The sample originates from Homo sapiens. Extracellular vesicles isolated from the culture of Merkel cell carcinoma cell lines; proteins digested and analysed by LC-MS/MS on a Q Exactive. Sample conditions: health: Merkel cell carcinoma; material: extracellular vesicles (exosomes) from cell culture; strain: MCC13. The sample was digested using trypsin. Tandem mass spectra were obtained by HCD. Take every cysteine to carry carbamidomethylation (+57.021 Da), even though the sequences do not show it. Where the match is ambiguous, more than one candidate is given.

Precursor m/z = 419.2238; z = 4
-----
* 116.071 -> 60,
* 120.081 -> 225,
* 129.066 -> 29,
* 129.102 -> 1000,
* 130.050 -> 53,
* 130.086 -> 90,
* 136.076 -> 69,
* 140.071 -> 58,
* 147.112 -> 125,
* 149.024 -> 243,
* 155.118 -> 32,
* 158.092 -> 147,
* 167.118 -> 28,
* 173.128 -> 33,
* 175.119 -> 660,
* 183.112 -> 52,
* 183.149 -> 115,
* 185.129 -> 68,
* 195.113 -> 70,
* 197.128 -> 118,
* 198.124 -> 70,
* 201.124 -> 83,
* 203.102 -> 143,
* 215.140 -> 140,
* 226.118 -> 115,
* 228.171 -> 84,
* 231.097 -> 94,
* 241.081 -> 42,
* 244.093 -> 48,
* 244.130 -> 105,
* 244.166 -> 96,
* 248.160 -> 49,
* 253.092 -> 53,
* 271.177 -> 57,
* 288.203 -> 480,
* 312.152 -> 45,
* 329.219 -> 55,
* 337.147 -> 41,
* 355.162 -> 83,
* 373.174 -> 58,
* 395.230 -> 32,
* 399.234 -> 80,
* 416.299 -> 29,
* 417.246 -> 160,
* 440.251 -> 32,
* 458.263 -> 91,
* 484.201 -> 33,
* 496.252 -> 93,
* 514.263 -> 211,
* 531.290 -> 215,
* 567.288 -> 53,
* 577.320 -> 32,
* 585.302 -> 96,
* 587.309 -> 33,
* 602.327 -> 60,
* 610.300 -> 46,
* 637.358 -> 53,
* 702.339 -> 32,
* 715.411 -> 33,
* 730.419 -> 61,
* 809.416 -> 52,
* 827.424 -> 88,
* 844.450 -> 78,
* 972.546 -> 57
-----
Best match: KVTEEN[Deamidated]KELANELR, 99%
Mods: deamidation on N6
Calculated monoisotopic mass: 1672.8632 Da
Explained intensity: 41%
Cleavages seen: 12 of 13
Protein: Thrombospondin-1 (THBS1, P07996)
Location: 300-313
Taxon: Homo sapiens
Stretches of unproven order: K1-V2
Labelled peaks:
175.119  y1+
288.203  y2+
531.290  y4+
514.263  y4-NH3+
417.246  y3+
158.092  y1-NH3+
585.302  y5-NH3+
458.263  b4+
827.424  y7-NH3+
228.171  b2+
355.162  internal EN[Deamidated]K-H2O
399.234  y3-H2O+
844.450  y7+
602.327  y5+
373.174  internal EN[Deamidated]K
271.177  y2-NH3+
972.546  y8+
329.219  b3+
715.411  y6+
587.309  b5+
702.339  b6+
440.251  b4-H2O+